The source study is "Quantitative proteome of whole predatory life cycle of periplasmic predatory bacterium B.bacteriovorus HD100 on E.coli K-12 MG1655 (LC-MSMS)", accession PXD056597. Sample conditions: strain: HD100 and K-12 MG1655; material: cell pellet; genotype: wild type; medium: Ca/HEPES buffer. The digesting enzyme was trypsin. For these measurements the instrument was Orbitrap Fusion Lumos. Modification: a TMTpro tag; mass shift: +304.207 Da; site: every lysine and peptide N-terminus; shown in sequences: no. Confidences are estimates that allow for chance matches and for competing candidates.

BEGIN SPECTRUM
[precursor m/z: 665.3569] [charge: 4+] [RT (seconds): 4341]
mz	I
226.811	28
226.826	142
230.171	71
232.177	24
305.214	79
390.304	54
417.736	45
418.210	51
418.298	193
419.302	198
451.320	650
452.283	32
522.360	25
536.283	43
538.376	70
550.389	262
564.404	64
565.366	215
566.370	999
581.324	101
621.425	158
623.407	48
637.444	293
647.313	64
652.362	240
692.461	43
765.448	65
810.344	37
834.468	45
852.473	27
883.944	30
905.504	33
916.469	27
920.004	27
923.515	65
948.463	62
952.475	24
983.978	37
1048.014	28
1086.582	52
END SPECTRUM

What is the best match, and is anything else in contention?
FEAISAYPIHGM(ox)EEAAGIK (near certain)

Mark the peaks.
y1	451.320
y2	564.404
y3	621.425
y4	692.461
b1	452.283
b2	581.324
b3	652.362
b4	765.448
b5	852.473
b6	923.515
b7	1086.582
b13(2+)	883.944
b14(2+)	948.463
b15(2+)	983.978
b17(2+)	1048.014
b5-H2O	834.468
b6-H2O	905.504
intact tag	305.214

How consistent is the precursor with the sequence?
The computed m/z is 665.3578; the error is therefore -1.3 ppm.